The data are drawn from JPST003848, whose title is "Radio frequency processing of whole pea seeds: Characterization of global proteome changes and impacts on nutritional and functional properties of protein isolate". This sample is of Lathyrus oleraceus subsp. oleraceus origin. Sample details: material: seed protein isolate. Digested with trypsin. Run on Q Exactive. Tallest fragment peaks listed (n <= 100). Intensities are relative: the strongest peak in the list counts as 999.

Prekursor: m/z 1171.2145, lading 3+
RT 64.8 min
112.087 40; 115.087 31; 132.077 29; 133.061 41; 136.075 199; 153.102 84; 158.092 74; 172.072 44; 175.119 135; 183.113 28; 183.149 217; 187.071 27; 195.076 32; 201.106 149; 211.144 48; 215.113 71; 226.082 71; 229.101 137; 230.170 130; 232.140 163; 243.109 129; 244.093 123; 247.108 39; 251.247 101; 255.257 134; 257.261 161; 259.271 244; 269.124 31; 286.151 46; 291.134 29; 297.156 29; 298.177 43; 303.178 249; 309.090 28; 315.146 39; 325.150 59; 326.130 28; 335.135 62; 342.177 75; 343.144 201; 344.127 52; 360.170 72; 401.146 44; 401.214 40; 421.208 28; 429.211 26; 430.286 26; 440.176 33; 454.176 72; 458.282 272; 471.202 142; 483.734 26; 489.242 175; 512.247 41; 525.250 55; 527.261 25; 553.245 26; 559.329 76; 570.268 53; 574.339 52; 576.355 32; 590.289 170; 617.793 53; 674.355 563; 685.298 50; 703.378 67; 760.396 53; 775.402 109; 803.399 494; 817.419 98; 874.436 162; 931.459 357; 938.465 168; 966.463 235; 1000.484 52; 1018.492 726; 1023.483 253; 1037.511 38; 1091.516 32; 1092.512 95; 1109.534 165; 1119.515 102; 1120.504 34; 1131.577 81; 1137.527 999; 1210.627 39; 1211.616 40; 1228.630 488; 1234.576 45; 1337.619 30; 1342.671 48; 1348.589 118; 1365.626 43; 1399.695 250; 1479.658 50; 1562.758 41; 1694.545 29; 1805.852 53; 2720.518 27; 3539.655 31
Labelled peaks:
m/z 112.087: immonium R-NH3
m/z 136.075: immonium Y
m/z 158.092: y(1)-NH3
m/z 172.072: int. GN
m/z 175.119: y(1)
m/z 183.149: int. PI-CO
m/z 187.071: int. GE
m/z 201.106: int. PM-CO
m/z 211.144: int. PI
m/z 215.113: y(2)-NH3
m/z 229.101: int. PM
m/z 230.170: tag ion
m/z 232.140: y(2)
m/z 243.109: int. NQ
m/z 244.093: int. DQ
m/z 269.124: int. GNP
m/z 286.151: y(3)-NH3
m/z 298.177: int. PIS
m/z 303.178: y(3)
m/z 335.135: int. YGN
m/z 342.177: int. NQV
m/z 343.144: int. NPM
m/z 429.211: y(10)-NH3++
m/z 430.286: a(1)
m/z 458.282: b(1)
m/z 471.202: int. PMNQ
m/z 483.734: b(5)++
m/z 489.242: y(5)
m/z 512.247: b(6)++
m/z 559.329: b(2)
m/z 570.268: int. PMNQV
m/z 590.289: y(6)
m/z 617.793: b(8)++
m/z 674.355: b(3)
m/z 685.298: int. PMNQVD
m/z 703.378: y(7)
m/z 760.396: y(8)
m/z 775.402: a(4)
m/z 803.399: b(4)
m/z 817.419: y(9)
m/z 874.436: y(10)
m/z 931.459: y(11)
m/z 938.465: a(5)
m/z 966.463: b(5)
m/z 1000.484: y(12)-H2O
m/z 1018.492: y(12)
m/z 1023.483: b(6)
m/z 1109.534: a(7)
m/z 1119.515: b(7)-H2O
m/z 1120.504: b(7)-NH3
m/z 1131.577: y(13)
m/z 1137.527: b(7)
m/z 1210.627: y(14)-H2O
m/z 1228.630: y(14)
m/z 1234.576: b(8)
m/z 1337.619: a(9)
m/z 1342.671: y(15)
m/z 1348.589: b(9)-NH3
m/z 1365.626: b(9)
m/z 1399.695: y(16)
m/z 1479.658: b(10)
m/z 1562.758: y(17)
m/z 1805.852: y(19)
Candidate: (+229.16)-K(+100.02)TDEYGNPMNQVDQYGNPISGGGGLTGEAGR
How sure: high, 90%
Error: +1.6 ppm | Explained intensity: 82% | Bond coverage: 27 of 30 | Protein match: Dehydrin DHN2 (DHN2, P28640) | Location: 14-44 | Taxon: Pisum sativum | Measured neutral mass: 3510.622 Da